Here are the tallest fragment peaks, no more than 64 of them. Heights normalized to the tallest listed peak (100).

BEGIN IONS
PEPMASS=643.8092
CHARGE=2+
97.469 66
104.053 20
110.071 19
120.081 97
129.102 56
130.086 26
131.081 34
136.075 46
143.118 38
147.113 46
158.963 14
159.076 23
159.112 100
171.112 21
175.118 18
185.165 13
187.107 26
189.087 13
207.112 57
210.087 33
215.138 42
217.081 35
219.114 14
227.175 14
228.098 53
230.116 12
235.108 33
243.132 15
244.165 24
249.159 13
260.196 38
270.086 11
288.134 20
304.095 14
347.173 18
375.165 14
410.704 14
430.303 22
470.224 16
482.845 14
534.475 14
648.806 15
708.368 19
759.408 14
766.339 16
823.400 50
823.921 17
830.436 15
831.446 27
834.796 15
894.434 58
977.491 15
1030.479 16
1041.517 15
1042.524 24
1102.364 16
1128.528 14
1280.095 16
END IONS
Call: ASSFADMM[Oxidation]GILK (60%); else ASSFADM[Oxidation]MGILK (40%)
Source protein: Mitochondrial fission regulator 1-like (MTFR1L, Q9H019) | Taxon: Homo sapiens
Assigned peaks, assuming the first:
147.113 → y1
260.196 → y2
430.303 → y4
708.368 → y6
823.400 → y7
894.434 → y8
1041.517 → y9
1128.528 → y10
159.076 → b2
129.102 → y1-H2O
130.086 → y1-NH3
759.408 → y7-CH4SO
830.436 → y8-CH4SO
228.098 → b3-H2O
375.165 → b4-H2O
131.081 → a2
104.053 → M immonium
120.081 → F immonium

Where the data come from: The sample analysed here came from Homo sapiens. Which instrument? Q Exactive.